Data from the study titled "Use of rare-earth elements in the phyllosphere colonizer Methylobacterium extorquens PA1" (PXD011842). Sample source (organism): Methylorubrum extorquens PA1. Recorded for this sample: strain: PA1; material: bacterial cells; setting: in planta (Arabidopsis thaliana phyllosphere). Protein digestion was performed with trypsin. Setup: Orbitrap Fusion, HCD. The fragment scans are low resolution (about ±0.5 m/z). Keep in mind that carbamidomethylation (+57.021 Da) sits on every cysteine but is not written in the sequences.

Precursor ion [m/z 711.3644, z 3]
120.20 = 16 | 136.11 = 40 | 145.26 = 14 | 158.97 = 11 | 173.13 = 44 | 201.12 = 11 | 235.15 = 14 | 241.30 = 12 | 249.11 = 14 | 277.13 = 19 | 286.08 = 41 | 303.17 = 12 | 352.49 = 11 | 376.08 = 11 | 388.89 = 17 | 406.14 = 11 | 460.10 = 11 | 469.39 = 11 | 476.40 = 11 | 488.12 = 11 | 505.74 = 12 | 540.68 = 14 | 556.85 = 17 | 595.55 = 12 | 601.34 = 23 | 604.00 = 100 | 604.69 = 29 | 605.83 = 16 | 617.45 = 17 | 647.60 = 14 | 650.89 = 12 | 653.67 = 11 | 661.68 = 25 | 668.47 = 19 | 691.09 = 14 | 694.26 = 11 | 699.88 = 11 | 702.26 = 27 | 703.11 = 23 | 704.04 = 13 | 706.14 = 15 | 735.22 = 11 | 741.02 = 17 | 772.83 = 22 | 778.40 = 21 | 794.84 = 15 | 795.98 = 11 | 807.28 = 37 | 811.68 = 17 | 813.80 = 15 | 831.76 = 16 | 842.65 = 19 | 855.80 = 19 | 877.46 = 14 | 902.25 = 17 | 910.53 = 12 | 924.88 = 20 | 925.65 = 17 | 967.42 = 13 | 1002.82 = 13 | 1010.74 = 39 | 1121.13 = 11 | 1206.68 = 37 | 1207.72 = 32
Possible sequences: {"TALYAGSFDPVTNGHLDVVR": "very strong"}
Formula: C95H146N26O30
Mass error: +0.7 ppm
Share of listed intensity explained: 40%
Bond coverage: 9 of 19
Protein match: Phosphopantetheine adenylyltransferase (coaD, A0A1S1P3D3)
Organism: Methylorubrum extorquens
Observed mass: 2131.071 Da
Peak identities:
m/z 120.20: imm. F
m/z 136.11: imm. Y
m/z 173.13: b2
m/z 286.08: b3
m/z 601.34: y5
m/z 604.00: y11++
m/z 661.68: y12++
m/z 735.22: y13++
m/z 778.40: y14++ or y7-NH3
m/z 807.28: y15++
m/z 842.65: y16++
m/z 1010.74: y9
m/z 1206.68: y11
m/z 1207.72: y11 M+1